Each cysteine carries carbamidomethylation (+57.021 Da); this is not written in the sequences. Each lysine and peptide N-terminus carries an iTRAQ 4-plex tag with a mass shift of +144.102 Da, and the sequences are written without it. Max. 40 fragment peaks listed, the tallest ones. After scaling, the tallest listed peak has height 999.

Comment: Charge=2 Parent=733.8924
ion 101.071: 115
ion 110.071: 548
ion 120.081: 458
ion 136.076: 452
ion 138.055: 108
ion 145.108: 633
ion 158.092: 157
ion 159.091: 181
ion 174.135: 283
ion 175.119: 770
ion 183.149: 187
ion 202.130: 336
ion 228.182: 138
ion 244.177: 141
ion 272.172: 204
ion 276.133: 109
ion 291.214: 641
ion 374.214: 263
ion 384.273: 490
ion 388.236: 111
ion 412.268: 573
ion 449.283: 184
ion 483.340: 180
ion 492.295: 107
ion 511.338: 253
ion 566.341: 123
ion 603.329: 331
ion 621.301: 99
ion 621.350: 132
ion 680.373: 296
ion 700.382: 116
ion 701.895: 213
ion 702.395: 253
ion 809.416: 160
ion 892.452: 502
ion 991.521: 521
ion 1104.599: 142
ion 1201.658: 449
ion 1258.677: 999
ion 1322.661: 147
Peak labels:
175.119 y1
145.108 whole tag
412.268 b3
991.521 y8-CH4SO
892.452 y7-CH4SO
384.273 a3
136.076 imm. Y
1201.658 y10-CH4SO
202.130 b1
680.373 y5
174.135 a1
702.395 precursor-CH4SO++ M+1
511.338 b4
701.895 precursor-CH4SO++
483.340 a4
809.416 y6
158.092 y1-NH3
1104.599 y9-CH4SO
101.071 imm. Q
Possible sequences: {"GPIVM(+15.99)ELQTYR": "confident, 99%"}
Mass error: -1.3 ppm; Bond coverage: 6 of 10; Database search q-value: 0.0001; Taxon: Mus musculus

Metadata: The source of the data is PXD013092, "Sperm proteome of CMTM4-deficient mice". The sample is from Mus musculus. Sample details: material: sperm; itraq mix: Cmtm4 knockout and wild type. The proteins underwent trypsin digestion. Measurements were performed with Q Exactive as the instrument.